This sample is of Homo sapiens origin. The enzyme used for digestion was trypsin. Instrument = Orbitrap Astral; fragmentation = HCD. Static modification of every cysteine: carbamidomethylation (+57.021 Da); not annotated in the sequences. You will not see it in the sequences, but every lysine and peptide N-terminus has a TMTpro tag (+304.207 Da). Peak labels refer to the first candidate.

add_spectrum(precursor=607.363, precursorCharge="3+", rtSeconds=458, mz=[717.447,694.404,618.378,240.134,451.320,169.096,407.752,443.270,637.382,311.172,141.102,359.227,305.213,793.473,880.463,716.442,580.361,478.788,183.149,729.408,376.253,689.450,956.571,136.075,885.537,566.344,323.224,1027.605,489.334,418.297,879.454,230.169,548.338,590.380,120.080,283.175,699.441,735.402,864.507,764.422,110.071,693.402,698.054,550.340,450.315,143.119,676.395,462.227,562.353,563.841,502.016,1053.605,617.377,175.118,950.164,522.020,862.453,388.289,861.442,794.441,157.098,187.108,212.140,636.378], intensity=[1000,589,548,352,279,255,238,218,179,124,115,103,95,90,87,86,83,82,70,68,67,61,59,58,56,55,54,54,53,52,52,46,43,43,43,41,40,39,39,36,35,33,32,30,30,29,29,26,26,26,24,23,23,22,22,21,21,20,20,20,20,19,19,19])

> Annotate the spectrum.
451.320 y1+ +K, 580.361 y2+ +E, 637.382 y3+ +G, 694.404 y4+ +G, 793.473 y5+ +V, 864.507 y6+ +A, 376.253 b1+ +A, 489.334 b2+ +L, 618.378 b3+ +E, 717.447 b4+ +V, 885.537 b6+ +PA, 956.571 b7+ +A, 1027.605 b8+ +A, 562.353 y2-H2O+, 676.395 y4-H2O+, 699.441 b4-H2O+, 590.380 a3+, 689.450 a4+, 141.102 internal PA-CO, 157.098 internal VG, 169.096 internal PA, 240.134 internal PAA, 311.172 internal PAAA, 305.213 whole tag

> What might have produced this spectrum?
ALEVPAAAVGGEK - 0.99

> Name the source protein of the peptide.
Lethal(2) giant larvae protein homolog 1 (LLGL1, Q15334), residues 756 to 768.